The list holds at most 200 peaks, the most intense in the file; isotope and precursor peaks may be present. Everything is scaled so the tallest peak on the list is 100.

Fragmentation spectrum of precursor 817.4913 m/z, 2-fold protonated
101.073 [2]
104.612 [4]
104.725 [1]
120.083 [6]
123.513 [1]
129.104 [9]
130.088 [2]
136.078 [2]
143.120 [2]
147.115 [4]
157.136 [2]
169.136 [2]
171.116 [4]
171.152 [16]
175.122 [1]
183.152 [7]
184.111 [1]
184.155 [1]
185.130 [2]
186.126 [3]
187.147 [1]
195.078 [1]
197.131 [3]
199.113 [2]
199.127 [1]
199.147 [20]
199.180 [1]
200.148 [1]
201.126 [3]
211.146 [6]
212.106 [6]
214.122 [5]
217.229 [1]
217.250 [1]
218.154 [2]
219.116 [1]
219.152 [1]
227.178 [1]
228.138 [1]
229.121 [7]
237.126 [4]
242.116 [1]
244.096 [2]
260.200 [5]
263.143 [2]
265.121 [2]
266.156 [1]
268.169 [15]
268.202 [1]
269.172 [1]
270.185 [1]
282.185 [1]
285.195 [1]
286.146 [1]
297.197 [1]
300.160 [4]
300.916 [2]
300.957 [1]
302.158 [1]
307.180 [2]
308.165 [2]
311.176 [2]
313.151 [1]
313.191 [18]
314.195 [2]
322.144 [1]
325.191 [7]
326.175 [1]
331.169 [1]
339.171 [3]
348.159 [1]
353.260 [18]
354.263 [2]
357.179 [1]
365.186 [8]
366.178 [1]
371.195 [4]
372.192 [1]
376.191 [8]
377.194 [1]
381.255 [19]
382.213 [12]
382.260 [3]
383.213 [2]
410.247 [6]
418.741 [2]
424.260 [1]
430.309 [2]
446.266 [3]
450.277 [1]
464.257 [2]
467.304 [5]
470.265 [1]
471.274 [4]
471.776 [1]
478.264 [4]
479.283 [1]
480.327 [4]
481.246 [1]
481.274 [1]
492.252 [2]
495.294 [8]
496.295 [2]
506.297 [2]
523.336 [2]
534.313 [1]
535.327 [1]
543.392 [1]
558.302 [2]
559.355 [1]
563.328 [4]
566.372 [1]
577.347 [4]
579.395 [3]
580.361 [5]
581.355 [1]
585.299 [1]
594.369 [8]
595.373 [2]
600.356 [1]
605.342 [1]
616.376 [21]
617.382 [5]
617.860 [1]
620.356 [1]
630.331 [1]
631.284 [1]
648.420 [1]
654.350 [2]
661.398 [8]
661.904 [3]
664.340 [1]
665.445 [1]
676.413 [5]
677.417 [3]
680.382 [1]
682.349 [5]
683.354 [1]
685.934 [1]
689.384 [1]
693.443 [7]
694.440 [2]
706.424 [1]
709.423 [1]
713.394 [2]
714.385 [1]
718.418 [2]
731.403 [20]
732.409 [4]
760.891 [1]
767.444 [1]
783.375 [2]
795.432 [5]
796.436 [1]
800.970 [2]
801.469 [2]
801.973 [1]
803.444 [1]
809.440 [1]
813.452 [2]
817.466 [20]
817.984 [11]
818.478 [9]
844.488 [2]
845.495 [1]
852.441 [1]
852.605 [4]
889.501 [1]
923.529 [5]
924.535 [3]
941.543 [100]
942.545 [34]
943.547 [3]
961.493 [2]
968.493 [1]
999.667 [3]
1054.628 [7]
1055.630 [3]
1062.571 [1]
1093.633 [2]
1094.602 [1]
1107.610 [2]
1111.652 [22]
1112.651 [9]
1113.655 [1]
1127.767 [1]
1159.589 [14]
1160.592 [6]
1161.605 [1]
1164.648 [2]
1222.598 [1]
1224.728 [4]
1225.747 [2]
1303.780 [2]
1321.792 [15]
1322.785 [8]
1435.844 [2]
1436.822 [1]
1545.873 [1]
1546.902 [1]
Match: VVNPLGIPIDGLGEIK
Reliability: 99%
Molecular formula: C75H128N18O22
Precursor mass error: +14.1 ppm
Bond coverage: 13 of 15
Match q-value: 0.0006
Protein's organism: Brochothrix thermosphacta
Neutral mass: 1632.968 Da
Residues the ladder does not order: G13-E14
Annotated peaks: y1-H2O = 129.10, y1-NH3 = 130.09, int LG-CO = 143.12, y1 = 147.12, int LG = 171.12, a2 = 171.15, int PL-CO = 183.15, int NP-CO = 184.11, int PL-CO M+1 = 184.16, int VN-CO = 186.13, b2 = 199.15, b2 M+1 = 200.15, int ID-CO = 201.13, int PL = 211.15, int NP = 212.11, int VN = 214.12, int GLG = 228.14, int ID = 229.12, y2 = 260.20, int PLG = 268.17, int PLG M+1 = 269.17, a3 = 285.20, int IDG = 286.15, int LGE = 300.16, int VNP = 311.18, b3 = 313.19, b3 M+1 = 314.20, int NPL = 325.19, int PID = 326.18, int GLGE = 357.18, int PLGI = 381.26, int NPLG = 382.21, int PLGI M+1 = 382.26, b4 = 410.25, int VNPL = 424.26, y4 = 446.27, y9²⁺ = 471.27, y9²⁺ M+1 = 471.78, b5 = 523.34, y5 = 559.36, b6-NH3 = 563.33, y6 = 616.38, y6 M+1 = 617.38, y13²⁺ = 661.40, y13²⁺ M+1 = 661.90, a7 = 665.45, b7-NH3 = 676.41, b7-NH3 M+1 = 677.42, b7 = 693.44, b7 M+1 = 694.44, y7-H2O = 713.39, y14²⁺ = 718.42, y7 = 731.40, y7 M+1 = 732.41, y8 = 844.49, y8 M+1 = 845.50, y9-H2O = 923.53, y9-H2O M+1 = 924.54, y9 = 941.54, y9 M+1 = 942.55, y9 M+2 = 943.55, y10 = 1054.63, y10 M+1 = 1055.63, y11-H2O = 1093.63, y11 = 1111.65, y11 M+1 = 1112.65, y11 M+2 = 1113.66, y12 = 1224.73, y13-H2O = 1303.78, y13 = 1321.79, y13 M+1 = 1322.79, y14 = 1435.84

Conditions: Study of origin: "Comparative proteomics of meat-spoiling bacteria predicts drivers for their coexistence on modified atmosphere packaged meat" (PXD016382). Peptides were produced with trypsin as the protease. Precursors were fragmented using HCD; instrument: Q Exactive HF-X.